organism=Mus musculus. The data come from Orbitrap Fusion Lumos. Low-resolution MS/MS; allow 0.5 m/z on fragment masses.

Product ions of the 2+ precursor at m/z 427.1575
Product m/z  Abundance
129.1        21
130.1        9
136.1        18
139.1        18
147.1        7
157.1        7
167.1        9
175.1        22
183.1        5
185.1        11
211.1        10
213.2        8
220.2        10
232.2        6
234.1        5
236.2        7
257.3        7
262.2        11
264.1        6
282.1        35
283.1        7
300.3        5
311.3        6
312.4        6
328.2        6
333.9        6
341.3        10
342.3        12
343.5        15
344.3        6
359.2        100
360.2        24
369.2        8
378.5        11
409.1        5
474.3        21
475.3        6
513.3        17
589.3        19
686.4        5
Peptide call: S[+79.9663]PDDPSR (near certain, 99%)
Modifications: phosphorylation on S1
Calculated mass: 852.3015 Da
Bond coverage: 6 of 6
From protein: Alpha-enolase (Eno1, P17182)
Position in protein: 263-269
Species: Mus musculus
Measured neutral mass: 852.300 Da
Marked peaks:
m/z 175.1: y1
m/z 262.2: y2
m/z 359.2: y3
m/z 474.3: y4
m/z 589.3: y5
m/z 686.4: y6
m/z 157.1: y1-H2O
m/z 341.3: y3-H2O
m/z 167.1: b2-H3PO4
m/z 282.1: b3-H3PO4
m/z 378.5: precursor-H3PO4²⁺
m/z 360.2: y3 iso1
m/z 475.3: y4 iso1